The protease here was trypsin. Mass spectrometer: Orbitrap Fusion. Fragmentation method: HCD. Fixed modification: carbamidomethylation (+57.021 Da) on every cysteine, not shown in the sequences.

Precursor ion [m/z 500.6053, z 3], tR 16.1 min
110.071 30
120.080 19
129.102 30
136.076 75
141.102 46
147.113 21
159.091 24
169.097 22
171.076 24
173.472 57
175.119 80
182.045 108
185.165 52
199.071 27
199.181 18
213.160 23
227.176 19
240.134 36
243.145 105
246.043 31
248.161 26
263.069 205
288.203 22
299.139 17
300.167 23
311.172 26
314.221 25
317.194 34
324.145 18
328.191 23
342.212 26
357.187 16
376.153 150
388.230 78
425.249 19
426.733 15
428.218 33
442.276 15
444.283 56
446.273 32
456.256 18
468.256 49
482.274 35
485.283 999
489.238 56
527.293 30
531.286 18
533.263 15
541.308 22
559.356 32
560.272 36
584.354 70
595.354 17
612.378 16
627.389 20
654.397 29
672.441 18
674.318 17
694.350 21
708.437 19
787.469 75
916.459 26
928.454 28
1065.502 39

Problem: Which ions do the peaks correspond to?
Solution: PA-CO internal 141.10, PA internal 169.10, y1 175.12, b2-CH4SO 199.07, LL-CO internal 199.18, LL internal 227.18, PAA internal 240.13, y5^2+ 243.15, b2 263.07, y3-NH3 300.17, PAAA internal 311.17, K(gg)V-CO internal 314.22, y3 317.19, K(gg)V internal 342.21, NK(gg) internal 357.19, b3 376.15, y4 388.23, NK(gg)V internal 456.26, y5-NH3 468.26, y5 485.28, b4 489.24, ANK(gg)V internal 527.29, LANK(gg) internal 541.31, b5 560.27, y6 584.35, b6 674.32, b7 916.46

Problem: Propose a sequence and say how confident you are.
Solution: DM(ox)LLANK(gg)VPAAAR
Probability correct: 0.99